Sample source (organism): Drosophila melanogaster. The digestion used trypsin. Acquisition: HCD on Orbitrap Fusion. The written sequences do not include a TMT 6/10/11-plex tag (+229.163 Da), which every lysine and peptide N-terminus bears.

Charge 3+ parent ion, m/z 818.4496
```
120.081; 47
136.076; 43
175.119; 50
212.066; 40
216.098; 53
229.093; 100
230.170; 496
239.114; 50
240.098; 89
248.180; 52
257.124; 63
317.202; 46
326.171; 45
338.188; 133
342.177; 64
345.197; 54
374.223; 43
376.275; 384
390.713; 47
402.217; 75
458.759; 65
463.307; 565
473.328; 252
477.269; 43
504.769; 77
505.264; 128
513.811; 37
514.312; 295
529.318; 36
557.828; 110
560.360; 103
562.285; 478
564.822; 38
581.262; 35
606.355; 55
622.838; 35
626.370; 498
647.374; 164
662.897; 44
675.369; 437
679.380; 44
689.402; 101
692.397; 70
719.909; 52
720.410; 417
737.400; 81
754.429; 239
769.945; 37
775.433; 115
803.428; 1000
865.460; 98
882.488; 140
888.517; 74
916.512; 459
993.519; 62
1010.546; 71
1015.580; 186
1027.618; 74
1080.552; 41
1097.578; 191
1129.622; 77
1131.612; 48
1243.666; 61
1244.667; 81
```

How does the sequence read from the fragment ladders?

A neutral mass of 2452.327 Da follows from the precursor at m/z 818.4496 with charge 3+.

y ladder (C-terminus first), start = water + proton (19.018):
y1 376.275: +357.257 = K(+229.16)
y2 463.307: +87.032 = S
y3 626.370: +163.063 = Y
y4 754.429: +128.059 = Q
y5 882.488: +128.059 = Q
y6 1010.546: +128.058 = Q
y7 1097.578: +87.032 = S
Delta mass, final y ion to intact peptide (MH+): 1355.76 = a stretch of undetermined residues

b series, reading in from the N-terminus, initial value a proton (1.007):
b1 317.202: +316.195 = S with the terminal +229.16
b2 374.223: +57.021 = G
b3 505.264: +131.041 = M
b4 562.285: +57.021 = G
b5 675.369: +113.084 = L/I
b6 803.428: +128.059 = Q
b7 916.512: +113.084 = L/I
b8 1015.580: +99.068 = V
b9 1129.622: +114.042 = N
b10 1243.666: +114.044 = N

The complement of y 1097.578 lies 113.10 from b 1243.666: L/I

The peptide in the match is SGMGLQLVNNLSQQQYSK, at 2452.315 Da by calculation. The masses do not tell L from I, so that choice is not read from the ladders.

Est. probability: 99%
Peaks accounted for: 136.076 imm(Y); 216.098 int SQ; 229.093 int NN; 230.170 cleaved tag; 257.124 int QQ; 317.202 b1; 342.177 int NNL; 374.223 b2; 376.275 y1; 463.307 y2; 477.269 a3; 505.264 b3; 562.285 b4; 626.370 y3; 647.374 a5; 675.369 b5; 737.400 y4-NH3; 754.429 y4; 775.433 a6; 803.428 b6; 865.460 y5-NH3; 882.488 y5; 888.517 a7; 916.512 b7; 993.519 y6-NH3; 1010.546 y6; 1015.580 b8; 1080.552 y7-NH3; 1097.578 y7; 1129.622 b9; 1243.666 b10; 1244.667 b10 iso1
Another precursor seems to contribute: DKPLDSPIDVLDESPK, charge 3, m/z 819.14; its peaks: 473.328 y2; 560.360 y3; 689.402 y4; 1027.618 b5; 1131.612 y8